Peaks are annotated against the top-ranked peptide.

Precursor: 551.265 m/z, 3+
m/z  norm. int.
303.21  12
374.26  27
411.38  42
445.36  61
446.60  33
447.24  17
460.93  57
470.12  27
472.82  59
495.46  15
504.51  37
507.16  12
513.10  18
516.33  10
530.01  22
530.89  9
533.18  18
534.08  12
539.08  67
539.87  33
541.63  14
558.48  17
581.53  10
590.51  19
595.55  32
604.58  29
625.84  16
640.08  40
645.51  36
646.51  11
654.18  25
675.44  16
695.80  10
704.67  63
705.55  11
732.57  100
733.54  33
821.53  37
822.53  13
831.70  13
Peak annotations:
303.21 → y3 +GAR
374.26 → y4 +A
445.36 → y5 +A
558.48 → y6 +I
645.51 → y7 +S
732.57 → y8 +S
831.70 → y9 +V
654.18 → y14^2
704.67 → y15^2 +T
821.53 → b8
411.38 → b8^2
460.93 → b9^2 +V
504.51 → b10^2 +S
604.58 → b12^2 +SI
640.08 → b13^2 +A
675.44 → b14^2 +A
495.46 → b10-H2O^2
595.55 → b12-H2O^2
646.51 → y7 iso1
733.54 → y8 iso1
822.53 → b8 iso1
First choice: DETGHGSHVSSIAAGAR (99%)
PTMs: none | Formula: C66H106N24O26 | Explained intensity: 63% | Protein match: Uncharacterized protein AIR3L5-1 (AIR3L5-1, D8SR27) | Protein positions: 209-225 | Measured neutral mass: 1650.773 Da

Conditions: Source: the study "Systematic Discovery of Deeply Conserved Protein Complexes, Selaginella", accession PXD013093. This one is from Selaginella moellendorffii. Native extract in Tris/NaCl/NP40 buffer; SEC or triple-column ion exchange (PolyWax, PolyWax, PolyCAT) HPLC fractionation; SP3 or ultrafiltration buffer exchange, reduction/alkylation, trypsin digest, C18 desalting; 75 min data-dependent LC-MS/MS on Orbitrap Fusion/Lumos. The sample: run type: fraction series; material: green tissue; extract: native protein extract, size exclusion chromatography; fraction: SEC fraction 30. The proteins had been digested by trypsin. Instrument for these spectra: Orbitrap Fusion Lumos. Fragments were measured at unit resolution, so match them within 0.5 m/z.